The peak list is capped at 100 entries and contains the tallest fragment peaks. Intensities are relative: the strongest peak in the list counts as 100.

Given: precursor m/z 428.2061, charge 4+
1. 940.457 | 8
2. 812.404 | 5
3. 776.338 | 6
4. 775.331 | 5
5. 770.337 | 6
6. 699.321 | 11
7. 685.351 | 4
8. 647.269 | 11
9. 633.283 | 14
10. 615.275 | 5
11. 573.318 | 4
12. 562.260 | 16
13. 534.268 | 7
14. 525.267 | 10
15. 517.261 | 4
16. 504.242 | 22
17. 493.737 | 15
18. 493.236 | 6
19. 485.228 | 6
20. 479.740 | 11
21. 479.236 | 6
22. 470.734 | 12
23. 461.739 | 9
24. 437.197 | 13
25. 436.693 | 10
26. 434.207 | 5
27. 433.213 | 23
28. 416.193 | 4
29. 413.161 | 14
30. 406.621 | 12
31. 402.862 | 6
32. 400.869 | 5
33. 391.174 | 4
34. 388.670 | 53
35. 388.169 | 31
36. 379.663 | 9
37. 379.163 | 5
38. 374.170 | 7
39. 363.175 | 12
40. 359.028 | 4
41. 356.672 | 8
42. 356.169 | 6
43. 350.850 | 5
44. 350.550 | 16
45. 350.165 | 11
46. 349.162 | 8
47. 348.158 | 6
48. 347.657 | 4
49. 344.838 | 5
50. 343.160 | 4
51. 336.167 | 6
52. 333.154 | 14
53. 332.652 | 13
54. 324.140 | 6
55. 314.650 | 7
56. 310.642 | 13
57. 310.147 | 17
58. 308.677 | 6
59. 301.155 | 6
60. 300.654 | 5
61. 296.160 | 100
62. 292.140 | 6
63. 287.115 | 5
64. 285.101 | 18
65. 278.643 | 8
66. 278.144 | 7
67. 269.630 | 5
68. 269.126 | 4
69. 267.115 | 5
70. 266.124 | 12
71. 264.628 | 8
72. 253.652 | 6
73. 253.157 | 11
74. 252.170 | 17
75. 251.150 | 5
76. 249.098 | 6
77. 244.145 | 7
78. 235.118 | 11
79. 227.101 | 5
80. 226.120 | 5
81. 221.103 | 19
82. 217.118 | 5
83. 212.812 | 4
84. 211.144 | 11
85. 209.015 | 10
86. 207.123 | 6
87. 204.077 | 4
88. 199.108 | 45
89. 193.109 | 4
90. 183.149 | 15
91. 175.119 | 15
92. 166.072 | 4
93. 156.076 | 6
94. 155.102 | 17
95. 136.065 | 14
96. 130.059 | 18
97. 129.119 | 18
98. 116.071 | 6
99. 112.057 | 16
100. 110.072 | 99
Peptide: RFEEHLQHEAEER
Assignment confidence: 99%
Alternatives: none
Mods: none
Formula: C72H108N24O25
Theoretical neutral mass: 1708.7917 Da
Precursor error: +2.1 ppm
Intensity explained: 23%
Backbone bonds with an ion: 8 of 12
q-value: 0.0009
Protein: Universal stress protein G (uspG, Q8XBT3)
Protein positions: 57-69
Species: Escherichia coli
Peak annotations: H immonium = 110.07, y1 = 175.12, b3++ = 217.12, b5++ = 350.17, b9+++ = 402.86, b3-NH3 = 416.19, b3 = 433.21, b7++ = 470.73, y4 = 504.24, a4 = 534.27, b4 = 562.26, y5-H2O = 615.28, y5 = 633.28, b5 = 699.32, y6 = 770.34, b6 = 812.40, b7 = 940.46

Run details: The peptides result from digestion with trypsin. Data acquired on Q Exactive HF.